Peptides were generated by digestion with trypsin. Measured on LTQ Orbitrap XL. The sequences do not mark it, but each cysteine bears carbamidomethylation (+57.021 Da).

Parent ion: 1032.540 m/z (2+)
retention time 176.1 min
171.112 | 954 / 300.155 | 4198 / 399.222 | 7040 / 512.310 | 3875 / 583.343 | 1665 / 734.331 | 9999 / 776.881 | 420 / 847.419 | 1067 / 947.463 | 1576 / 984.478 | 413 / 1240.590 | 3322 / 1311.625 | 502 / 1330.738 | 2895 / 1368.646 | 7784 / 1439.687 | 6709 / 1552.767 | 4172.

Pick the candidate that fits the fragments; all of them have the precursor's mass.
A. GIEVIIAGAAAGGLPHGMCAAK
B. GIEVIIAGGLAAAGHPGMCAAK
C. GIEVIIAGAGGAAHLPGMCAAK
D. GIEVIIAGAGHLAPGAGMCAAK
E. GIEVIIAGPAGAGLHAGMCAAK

Answer C: GIEVIIAGAGGAAHLPGMCAAK.

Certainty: 99%
Fragment annotation: {"b2+": 171.112, "b3+": 300.155, "b4+": 399.222, "b5+": 512.310, "y7+": 734.331, "y17++": 776.881, "y8+": 847.419, "y9+": 984.478, "y13+": 1240.590, "y14+": 1311.625, "b15+": 1330.738, "y15+": 1368.646, "y16+": 1439.687, "y17+": 1552.767}